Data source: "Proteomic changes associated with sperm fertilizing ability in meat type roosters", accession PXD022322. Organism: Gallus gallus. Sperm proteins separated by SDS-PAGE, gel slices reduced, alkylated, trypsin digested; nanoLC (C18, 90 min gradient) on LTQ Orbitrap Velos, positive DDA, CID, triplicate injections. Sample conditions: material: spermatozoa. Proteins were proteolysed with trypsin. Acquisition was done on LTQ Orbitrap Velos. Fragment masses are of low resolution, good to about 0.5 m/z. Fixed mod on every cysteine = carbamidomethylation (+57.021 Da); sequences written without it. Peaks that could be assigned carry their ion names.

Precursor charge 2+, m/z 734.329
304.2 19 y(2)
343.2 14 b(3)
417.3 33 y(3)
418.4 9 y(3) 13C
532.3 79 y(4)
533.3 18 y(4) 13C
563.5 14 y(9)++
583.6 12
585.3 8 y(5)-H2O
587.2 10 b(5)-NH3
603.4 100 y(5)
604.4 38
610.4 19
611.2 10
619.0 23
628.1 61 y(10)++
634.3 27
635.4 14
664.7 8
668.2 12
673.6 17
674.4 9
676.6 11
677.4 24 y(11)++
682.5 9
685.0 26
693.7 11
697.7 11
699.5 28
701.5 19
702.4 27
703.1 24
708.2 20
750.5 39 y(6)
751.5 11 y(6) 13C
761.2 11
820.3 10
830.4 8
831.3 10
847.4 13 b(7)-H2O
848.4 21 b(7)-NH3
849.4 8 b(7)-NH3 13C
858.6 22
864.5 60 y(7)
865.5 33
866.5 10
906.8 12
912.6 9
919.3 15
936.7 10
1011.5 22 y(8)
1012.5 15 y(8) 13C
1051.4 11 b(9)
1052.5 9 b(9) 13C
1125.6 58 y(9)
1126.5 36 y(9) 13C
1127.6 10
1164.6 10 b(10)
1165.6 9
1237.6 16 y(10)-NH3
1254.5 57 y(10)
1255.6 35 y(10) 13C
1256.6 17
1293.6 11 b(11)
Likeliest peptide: NVENM[Oxidation]NFADIER (prob. 0.99)
Calculated mass: 1466.6460 Da
Matched intensity: 59%
Backbone bonds with an ion: 11 of 11
Observed mass: 1466.643 Da
Order not fixed by the main ion series: none